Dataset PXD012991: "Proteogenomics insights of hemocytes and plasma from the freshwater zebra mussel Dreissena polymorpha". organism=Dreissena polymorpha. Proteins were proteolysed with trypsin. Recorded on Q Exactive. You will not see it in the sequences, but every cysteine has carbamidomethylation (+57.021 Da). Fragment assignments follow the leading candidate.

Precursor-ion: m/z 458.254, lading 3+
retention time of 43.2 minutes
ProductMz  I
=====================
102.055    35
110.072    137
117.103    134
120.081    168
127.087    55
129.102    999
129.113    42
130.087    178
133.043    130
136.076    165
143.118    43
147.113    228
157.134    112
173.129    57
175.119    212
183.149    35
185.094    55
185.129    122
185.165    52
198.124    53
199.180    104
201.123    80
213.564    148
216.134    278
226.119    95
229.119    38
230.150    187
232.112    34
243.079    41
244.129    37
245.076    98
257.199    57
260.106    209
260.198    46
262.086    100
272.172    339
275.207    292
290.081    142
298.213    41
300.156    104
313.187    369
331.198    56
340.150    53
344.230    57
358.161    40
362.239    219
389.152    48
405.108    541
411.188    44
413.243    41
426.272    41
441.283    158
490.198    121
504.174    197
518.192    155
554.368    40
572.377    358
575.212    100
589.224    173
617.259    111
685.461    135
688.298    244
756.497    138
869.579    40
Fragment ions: y1 +K = 147.11, y2 +K = 275.21, y3 +S = 362.24, y4++ +P = 230.15, y5 +L = 572.38, y6 +I = 685.46, y7 +A = 756.50, y8 +I = 869.58, b2 +VC = 260.11, b3 +E = 389.15, b4 +D = 504.17, b5 +I = 617.26, b6 +A = 688.30, y1-H2O = 129.10, y1-NH3 = 130.09, y2-H2O = 257.20, y3-H2O = 344.23, y4-H2O = 441.28, y5-H2O = 554.37, a2 = 232.11, internal-IAI = 298.21, internal-DIA = 300.16, internal-PSK = 313.19, internal-EDI-H2O = 340.15, internal-EDI = 358.16, internal-CED = 405.11, internal-LPSK = 426.27, internal-CEDI = 518.19, E immonium = 102.06, C(cam) immonium = 133.04
Possible identities:
1) VCEDIAILPSKK (99%)
PTMs: only the fixed ones
Formula: C60H105N15O19S
Share of listed intensity explained: 61%
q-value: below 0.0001
From protein: Small ribosomal subunit protein eS17 (DPMN_113043, A0A9D4QQB1)
Location: 34-45
Species: Dreissena polymorpha
Order not shown by the fragments: V1-C2